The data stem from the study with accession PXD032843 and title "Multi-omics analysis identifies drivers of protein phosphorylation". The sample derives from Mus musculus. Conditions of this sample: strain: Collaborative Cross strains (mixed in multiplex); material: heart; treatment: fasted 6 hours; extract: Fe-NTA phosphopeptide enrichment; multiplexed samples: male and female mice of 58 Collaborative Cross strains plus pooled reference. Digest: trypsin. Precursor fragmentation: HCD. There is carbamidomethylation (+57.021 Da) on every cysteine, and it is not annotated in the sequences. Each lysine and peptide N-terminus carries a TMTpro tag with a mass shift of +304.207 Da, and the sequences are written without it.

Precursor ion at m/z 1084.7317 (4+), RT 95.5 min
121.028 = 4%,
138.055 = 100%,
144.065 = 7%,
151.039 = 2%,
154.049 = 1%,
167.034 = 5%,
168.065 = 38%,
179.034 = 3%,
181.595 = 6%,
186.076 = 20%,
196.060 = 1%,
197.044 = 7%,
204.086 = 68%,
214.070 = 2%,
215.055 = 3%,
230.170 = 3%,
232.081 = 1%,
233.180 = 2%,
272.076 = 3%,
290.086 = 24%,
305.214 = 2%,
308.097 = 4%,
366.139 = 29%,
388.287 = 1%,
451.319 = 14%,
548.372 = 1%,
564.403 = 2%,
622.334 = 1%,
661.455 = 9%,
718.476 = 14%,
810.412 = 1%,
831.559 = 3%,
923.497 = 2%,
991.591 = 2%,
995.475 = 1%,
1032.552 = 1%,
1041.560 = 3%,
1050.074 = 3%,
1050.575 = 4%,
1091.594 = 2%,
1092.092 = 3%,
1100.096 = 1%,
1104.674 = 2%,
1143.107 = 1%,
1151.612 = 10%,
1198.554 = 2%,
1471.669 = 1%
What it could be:
#1 N[Glycan:HexNAc4Hex5NeuGc2]STLCDLCIGPLK, 0.90
Modifications: an N-glycan of composition HexNAc4Hex5NeuGc2 on N1 | Molecular formula: C162[13C]14H293N25[15N]4O90S2 | Calculated monoisotopic mass: 4334.9035 Da | Mass error: -1.3 ppm | Explained intensity: 85% | Bonds covered: 7 of 12 | Measured neutral mass: 4334.898 Da | Residues whose order the peaks leave open: N1-D6
Matched peaks: ox HexNAc fragment at 138.055; ox HexNAc fragment at 144.065; ox HexNAc-2H2O at 168.065; ox HexNAc-H2O at 186.076; ox HexNAc at 204.086; ox NeuGc-H2O at 290.086; intact tag at 305.214; ox NeuGc at 308.097; ox HexHexNAc at 366.139; y1 at 451.319; y2 at 564.403; y3 at 661.455; y4 at 718.476; y5 at 831.559; y6 at 991.591; b6 at 995.475; Y0 2+ at 1050.074; Y0 2+ iso1 at 1050.575; y7 at 1104.674; Y1 2+ at 1151.612